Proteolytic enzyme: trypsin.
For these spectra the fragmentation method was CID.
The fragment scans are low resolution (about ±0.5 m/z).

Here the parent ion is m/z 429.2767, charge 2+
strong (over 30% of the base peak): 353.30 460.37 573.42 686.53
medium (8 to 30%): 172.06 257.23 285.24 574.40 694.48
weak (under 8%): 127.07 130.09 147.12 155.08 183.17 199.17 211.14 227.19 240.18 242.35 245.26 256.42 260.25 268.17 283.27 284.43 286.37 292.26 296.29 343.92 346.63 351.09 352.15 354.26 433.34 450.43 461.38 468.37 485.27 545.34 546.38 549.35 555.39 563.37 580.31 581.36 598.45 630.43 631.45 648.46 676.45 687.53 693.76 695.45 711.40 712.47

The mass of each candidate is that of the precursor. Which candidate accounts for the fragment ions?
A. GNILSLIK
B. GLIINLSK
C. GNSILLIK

Choice A (GNILSLIK).

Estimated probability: 99%
Ions assigned:
130.09	y1-NH3
147.12	y1
155.08	b2-NH3
172.06	b2
257.23	a3
260.25	y2
285.24	b3
343.92	y6^2+
460.37	y4
461.38	y4 13C
555.39	y5-H2O
573.42	y5
574.40	y5 13C
581.36	b6-NH3
598.45	b6
686.53	y6
687.53	y6 13C
694.48	b7-NH3
695.45	b7-NH3 13C
711.40	b7
712.47	b7 13C